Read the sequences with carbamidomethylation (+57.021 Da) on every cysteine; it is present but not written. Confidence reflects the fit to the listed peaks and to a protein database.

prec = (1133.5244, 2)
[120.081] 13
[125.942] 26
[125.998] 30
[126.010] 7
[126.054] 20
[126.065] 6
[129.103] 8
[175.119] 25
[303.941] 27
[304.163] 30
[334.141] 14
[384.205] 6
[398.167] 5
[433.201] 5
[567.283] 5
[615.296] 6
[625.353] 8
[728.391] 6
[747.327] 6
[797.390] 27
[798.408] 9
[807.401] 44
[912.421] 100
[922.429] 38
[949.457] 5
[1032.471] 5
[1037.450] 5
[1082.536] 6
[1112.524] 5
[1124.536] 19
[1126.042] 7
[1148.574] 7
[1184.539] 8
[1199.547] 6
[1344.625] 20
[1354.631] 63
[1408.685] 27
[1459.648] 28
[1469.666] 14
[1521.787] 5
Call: [-17.0265]-QLPFRGDDGIFDDNFIEER 99%
Mods: cyclisation to pyroglutamate on the N-terminus | Calculated monoisotopic mass: 2265.0338 Da | Backbone bonds with an ion: 10 of 18 | Source protein: Sorting nexin 3 (Snx3, D3Z6Z0) | Taxon: Mus musculus | Observed mass: 2265.034 Da
Ion assignments:
* 912.421 = b(8)
* 1354.631 = y(11)
* 807.401 = y(6)
* 922.429 = y(7)
* 304.163 = y(2)
* 1459.648 = b(13)
* 797.390 = b(7)
* 175.119 = y(1)
* 1344.625 = b(12)
* 1124.536 = precursor-H2O^2
* 1469.666 = y(12)
* 120.081 = imm(F)
* 625.353 = b(5)
* 1184.539 = y(9)
* 1082.536 = b(10)
* 615.296 = b(11)^2
* 1037.450 = y(8)
* 433.201 = y(3)

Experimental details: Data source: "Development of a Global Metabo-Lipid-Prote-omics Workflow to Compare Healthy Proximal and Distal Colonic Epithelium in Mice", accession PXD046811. Source species: Mus musculus. Conditions of this sample: genotype: wild type; health: healthy. Proteins were cut into peptides with trypsin. The measurements used Q Exactive HF-X as the mass spectrometer and HCD for fragmentation.